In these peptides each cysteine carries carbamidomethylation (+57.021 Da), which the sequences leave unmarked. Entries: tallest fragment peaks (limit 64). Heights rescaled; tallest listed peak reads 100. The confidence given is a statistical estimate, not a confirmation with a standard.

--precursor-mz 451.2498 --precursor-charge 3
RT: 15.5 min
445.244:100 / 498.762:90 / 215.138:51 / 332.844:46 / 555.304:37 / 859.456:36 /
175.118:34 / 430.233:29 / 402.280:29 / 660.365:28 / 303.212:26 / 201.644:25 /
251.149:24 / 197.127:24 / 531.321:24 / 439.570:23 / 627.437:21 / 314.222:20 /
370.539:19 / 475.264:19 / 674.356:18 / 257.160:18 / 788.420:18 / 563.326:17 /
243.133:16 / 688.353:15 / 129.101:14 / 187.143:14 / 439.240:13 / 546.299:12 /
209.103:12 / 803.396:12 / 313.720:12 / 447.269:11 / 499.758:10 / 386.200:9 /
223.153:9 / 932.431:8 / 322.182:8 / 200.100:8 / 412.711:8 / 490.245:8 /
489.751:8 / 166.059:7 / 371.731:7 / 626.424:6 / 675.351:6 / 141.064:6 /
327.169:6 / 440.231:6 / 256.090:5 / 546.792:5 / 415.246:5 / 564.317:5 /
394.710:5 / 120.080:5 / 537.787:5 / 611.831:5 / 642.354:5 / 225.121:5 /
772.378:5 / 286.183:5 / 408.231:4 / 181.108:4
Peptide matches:
1. ELLHAQEEVKR (prob. 99%)
Modifications: none | Elemental formula: C58H98N18O19 | Calculated mass: 1350.7256 Da | Precursor mass error: +1.5 ppm | Intensity explained: 72% | Bond coverage: 10 of 10 | Protein: Probable 26S proteasome regulatory subunit 6B (rpt-3, P46502) | Location: 67-77
Fragment assignments: prec-H2O+++ at 445.244, y(8)++ at 498.762, a(2) at 215.138, y(8)+++ at 332.844, y(9)++ at 555.304, y(7) at 859.456, y(1) at 175.118, y(7)++ at 430.233, y(3) at 402.280, y(5) at 660.365, y(2) at 303.212, y(3)++ at 201.644, internal LH at 251.149, y(4) at 531.321, y(9)+++ at 370.539, b(4)-H2O at 475.264, b(6)-H2O at 674.356, y(4)-H2O++ at 257.160, y(6) at 788.420, b(2) at 243.133, b(5)-H2O at 546.299, internal HA at 209.103, b(7)-H2O at 803.396, y(6)-NH3++ at 386.200, internal LH-CO at 223.153, internal AQ at 200.100, y(8)-NH3++ at 490.245, y(9)-NH3++ at 546.792, y(6)++ at 394.710, y(5)-H2O at 642.354, b(2)-H2O at 225.121, y(2)-NH3 at 286.183, y(10)+++ at 408.231, internal HA-CO at 181.108

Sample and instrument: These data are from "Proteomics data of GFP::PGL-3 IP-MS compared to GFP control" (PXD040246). The sample originates from Caenorhabditis elegans. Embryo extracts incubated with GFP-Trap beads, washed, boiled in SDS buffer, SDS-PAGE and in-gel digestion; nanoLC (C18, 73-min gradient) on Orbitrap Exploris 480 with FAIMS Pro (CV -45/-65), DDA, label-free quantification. Sample conditions: material: embryos; treatment: heat stress (26 °C); extract: GFP-Trap immunoprecipitation. Proteolytic enzyme: trypsin. Instrument and fragmentation method: Orbitrap Exploris 480, HCD.